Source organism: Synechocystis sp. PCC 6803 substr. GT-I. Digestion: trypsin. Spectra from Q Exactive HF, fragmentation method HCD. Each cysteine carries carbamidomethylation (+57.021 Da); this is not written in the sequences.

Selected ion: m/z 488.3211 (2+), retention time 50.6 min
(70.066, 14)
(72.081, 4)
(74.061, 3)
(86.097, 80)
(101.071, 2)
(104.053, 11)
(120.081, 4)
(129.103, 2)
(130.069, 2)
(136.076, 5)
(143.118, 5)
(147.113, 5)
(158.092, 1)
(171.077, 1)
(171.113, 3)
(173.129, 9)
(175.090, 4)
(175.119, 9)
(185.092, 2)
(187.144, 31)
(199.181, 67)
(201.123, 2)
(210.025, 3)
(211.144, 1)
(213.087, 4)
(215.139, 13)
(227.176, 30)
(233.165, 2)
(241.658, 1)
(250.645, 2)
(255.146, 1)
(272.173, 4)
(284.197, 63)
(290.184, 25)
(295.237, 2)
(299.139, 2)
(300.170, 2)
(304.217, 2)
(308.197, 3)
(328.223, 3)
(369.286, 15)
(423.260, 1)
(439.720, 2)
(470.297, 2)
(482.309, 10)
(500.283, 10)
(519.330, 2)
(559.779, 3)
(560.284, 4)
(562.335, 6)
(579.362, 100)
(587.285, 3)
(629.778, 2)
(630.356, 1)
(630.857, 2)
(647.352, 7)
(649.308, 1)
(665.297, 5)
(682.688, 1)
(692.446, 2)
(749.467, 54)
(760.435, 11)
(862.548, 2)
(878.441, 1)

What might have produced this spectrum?
LIGLPPLPR (confidence 99%)

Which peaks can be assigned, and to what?
m/z 70.066: imm P
m/z 86.097: imm L/I
m/z 143.118: int IG-CO
m/z 158.092: y1-NH3
m/z 171.113: int IG
m/z 175.119: y1
m/z 199.181: a2
m/z 211.144: int LP
m/z 227.176: b2
m/z 241.658: y4^2
m/z 255.146: y2-NH3
m/z 272.173: y2
m/z 284.197: b3
m/z 290.184: y5^2
m/z 308.197: int LPP
m/z 482.309: y4
m/z 562.335: y5-NH3
m/z 579.362: y5
m/z 692.446: y6
m/z 749.467: y7
m/z 862.548: y8
Likely also present: TILFPLDR, charge 2, m/z 487.79; its peaks: b2 215.139, b3 328.223, y4 500.283, y5 647.352, y6 760.435